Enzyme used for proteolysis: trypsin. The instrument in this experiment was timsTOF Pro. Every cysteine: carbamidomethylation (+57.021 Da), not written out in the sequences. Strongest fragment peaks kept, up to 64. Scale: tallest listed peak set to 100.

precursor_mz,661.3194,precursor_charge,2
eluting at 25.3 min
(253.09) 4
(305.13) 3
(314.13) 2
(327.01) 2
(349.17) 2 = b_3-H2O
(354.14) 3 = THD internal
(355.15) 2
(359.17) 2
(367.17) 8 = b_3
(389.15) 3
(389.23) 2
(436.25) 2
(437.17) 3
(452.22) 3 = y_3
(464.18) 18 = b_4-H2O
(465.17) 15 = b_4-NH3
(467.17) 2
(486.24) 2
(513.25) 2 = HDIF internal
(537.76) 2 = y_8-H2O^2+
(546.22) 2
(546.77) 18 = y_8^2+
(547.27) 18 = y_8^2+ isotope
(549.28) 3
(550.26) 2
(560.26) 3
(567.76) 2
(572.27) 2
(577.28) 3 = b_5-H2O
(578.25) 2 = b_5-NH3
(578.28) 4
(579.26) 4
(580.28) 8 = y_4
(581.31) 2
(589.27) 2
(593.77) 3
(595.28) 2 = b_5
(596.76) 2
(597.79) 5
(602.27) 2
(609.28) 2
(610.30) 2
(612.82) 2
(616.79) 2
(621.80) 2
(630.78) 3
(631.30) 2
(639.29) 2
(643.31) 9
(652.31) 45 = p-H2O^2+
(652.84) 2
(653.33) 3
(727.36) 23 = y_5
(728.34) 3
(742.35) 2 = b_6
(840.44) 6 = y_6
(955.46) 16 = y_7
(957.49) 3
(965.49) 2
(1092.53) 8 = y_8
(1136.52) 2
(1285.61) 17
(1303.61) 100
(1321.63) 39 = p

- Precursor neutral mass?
  1320.624 Da, the result of (m/z minus 1.00728) times 2.

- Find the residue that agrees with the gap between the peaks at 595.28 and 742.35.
  Observed difference: 147.07. Matching residue: phenylalanine (F). Residue mass: 147.07.

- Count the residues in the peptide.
  Residues: 10.

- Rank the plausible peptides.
  QTHDIFQNYR
Conf.: firm, 99%